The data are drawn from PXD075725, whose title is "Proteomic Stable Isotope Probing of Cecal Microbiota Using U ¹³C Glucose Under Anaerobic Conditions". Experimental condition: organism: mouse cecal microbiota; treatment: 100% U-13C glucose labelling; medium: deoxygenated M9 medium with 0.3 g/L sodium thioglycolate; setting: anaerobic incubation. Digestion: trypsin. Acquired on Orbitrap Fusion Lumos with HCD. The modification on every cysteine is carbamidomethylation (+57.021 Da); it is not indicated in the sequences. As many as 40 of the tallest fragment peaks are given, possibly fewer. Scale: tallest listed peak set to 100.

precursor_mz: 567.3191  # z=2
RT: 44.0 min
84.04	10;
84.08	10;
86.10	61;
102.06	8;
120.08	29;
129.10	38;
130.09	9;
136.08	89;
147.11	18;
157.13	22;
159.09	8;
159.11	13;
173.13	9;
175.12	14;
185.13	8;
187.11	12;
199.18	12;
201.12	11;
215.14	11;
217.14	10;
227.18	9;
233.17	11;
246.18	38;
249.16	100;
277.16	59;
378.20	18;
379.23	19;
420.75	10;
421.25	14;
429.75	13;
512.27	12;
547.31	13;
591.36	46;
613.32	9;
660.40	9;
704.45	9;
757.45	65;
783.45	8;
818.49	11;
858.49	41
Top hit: VSENIGIFVR - 0.99
Bond coverage: 6 of 9
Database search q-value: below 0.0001
Order not fixed by the main ion series: V1-S2, G6-I7, F8-V9
Assignments: 86.10 [Imm-L/I]; 591.36 [y5]; 120.08 [Imm-F]; 421.25 [y3]; 175.12 [y1]; 159.11 [a2]; 187.11 [b2]; 818.49 [y7]; 84.04 [Imm-E-H2O]; 704.45 [y6]; 102.06 [Imm-E]
Further peaks fit a co-eluting peptide: YLTPLSVDVK/2 at m/z 567.82, with 147.11 [y1]; 246.18 [y2]; 277.16 [b2]; 378.20 [b3]; 547.31 [y5]; 660.40 [y6]; 757.45 [y7]; 858.49 [y8]